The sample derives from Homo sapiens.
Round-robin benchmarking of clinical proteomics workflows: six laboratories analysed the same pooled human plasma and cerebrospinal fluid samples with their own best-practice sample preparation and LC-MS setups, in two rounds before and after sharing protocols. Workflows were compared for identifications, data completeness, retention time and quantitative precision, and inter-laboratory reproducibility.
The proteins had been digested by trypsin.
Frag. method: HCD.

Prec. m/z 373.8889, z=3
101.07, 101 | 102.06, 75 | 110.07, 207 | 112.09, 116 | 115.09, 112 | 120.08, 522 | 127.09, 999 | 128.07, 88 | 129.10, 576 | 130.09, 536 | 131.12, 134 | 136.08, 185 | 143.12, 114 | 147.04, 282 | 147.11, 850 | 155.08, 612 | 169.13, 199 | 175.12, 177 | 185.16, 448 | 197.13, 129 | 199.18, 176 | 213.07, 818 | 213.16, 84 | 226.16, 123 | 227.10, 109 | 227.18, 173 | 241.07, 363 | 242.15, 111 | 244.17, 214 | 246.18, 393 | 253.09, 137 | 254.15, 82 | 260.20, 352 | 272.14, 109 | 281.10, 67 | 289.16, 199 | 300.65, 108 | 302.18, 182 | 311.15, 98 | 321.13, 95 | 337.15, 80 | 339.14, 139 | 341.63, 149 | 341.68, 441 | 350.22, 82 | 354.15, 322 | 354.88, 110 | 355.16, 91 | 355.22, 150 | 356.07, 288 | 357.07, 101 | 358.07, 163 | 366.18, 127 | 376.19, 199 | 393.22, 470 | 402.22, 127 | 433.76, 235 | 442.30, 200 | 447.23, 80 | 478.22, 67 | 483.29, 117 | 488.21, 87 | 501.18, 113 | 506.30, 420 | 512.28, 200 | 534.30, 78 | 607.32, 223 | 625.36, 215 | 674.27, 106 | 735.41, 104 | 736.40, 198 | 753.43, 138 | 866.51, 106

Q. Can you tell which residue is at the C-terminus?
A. Lysine, K.

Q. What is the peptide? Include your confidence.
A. GPVLQLHDLK
Confidence: very strong, 99%

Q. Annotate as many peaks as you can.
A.
| m/z | ion |
|---|---|
| 147.11 | y1 |
| 260.20 | y2 |
| 512.28 | y4 |
| 625.36 | y5 |
| 753.43 | y6 |
| 866.51 | y7 |
| 433.76 | y7^2 |
| 483.29 | y8^2 |
| 354.88 | y9^3 |
| 155.08 | b2 |
| 254.15 | b3 |
| 129.10 | y1-18 |
| 130.09 | y1-17 |
| 735.41 | y6-18 |
| 736.40 | y6-17 |
| 127.09 | a2 |
| 226.16 | a3 |
| 366.18 | internal-LHD |
| 101.07 | imm. Q |
| 110.07 | imm. H |